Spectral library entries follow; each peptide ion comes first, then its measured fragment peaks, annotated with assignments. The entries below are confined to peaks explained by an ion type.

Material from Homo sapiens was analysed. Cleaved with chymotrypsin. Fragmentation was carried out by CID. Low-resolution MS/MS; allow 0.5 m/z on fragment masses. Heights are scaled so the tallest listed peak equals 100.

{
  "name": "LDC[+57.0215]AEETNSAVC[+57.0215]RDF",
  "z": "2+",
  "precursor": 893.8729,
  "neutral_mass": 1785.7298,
  "masses": [597.30,811.45,696.32,1069.52,1198.54,1190.54,884.97,779.93,854.39,968.46,767.31,1327.58,1173.45,753.86,1091.44,1172.49,819.38,437.25,697.31,718.27,589.24,770.99,1073.47,1398.63,598.27,933.42,1070.49,1020.40,1350.53,1191.53,801.33,1199.53,855.44,700.20,915.37,969.48],
  "heights": [100,80,47,46,40,39,38,37,36,35,33,21,19,18,18,18,18,17,17,15,13,12,12,12,11,11,10,10,10,9,8,8,7,6,6,6],
  "annotation": ["y4","b14 2+","y5","y9","y10","b11","p-H2O 2+","y13 2+","y7","y8","y6","y11","b11-NH3","b13 2+","b10","b11-H2O","b7","y3","y5 M+1","b6","b5","y13-H2O 2+","b10-H2O","y12","y4 M+1","b8","y9 M+1","b9","b12","b11 M+1","b7-H2O","y10 M+1","y7 M+1","b6-H2O","b8-H2O","y8 M+1"]
}
Reliability: 99%

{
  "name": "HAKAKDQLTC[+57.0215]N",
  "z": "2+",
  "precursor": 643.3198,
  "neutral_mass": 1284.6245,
  "masses": [634.71,635.42,577.32,1077.53,949.50,892.55,993.57,209.15,574.91,1078.56,293.13,1060.57,497.40,530.24,651.35,779.51,878.48,394.21,633.41,536.38,950.52,893.51,1148.59,390.22,994.62,750.35,975.56,539.44,337.21,319.22,507.27],
  "heights": [100,49,39,38,25,21,17,16,13,12,10,9,9,9,8,7,7,7,7,6,6,6,6,5,5,4,4,4,4,4,3],
  "annotation": ["p-H2O 2+","y5","b10 2+","y9","y8","b8","b9","b2","y10 2+","y9 M+1","y2","y9-NH3","b9 2+","y9-H2O 2+","b6","b7","y7","y3","b6-H2O","b5","y8 M+1","b8 M+1","y10","b4-H2O","b9 M+1","y6","b9-H2O","y9 2+","b3","b3-H2O","y4"]
}
Reliability: 99%

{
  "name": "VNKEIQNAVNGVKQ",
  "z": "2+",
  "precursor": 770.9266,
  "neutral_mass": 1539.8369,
  "masses": [762.30,1266.75,664.47,1070.63,957.52,1199.68,545.35,996.54,829.49,584.43,712.47,1249.64,1110.66,275.22,1267.76,940.51,644.42,979.56,471.28,721.55,897.50,715.45,698.02,1071.66,498.92,1200.67,1053.58,1394.78,826.43,1167.61,567.38,958.63,453.29,634.00,431.27,695.47,880.44,528.31,566.33,997.61,1248.75,1250.63,1182.56,1181.70,812.48,556.35],
  "heights": [100,94,55,47,46,43,42,42,41,39,29,28,23,23,23,22,21,19,19,16,16,16,12,12,11,11,10,10,10,9,9,9,9,9,9,9,8,8,7,7,7,7,6,6,6,6],
  "annotation": ["p-H2O 2+","b12","y12 2+","y10","y9","y11","y5","b9","y8","b5","b6","b12-NH3","b10","y2","b12 M+1","y9-NH3","y6","b9-NH3","b4","y13 2+","b8","y7","b13 2+","y10 M+1","b9 2+","y11 M+1","y10-NH3","b13","b7","b11","b5-NH3","y9 M+1","b4-H2O","b12 2+","y4","b6-NH3","b8-NH3","y5-NH3","b5-H2O","b9 M+1","b12-H2O","b12-NH3 M+1","y11-NH3","y11-H2O","y8-NH3","a5"]
}
Reliability: 99%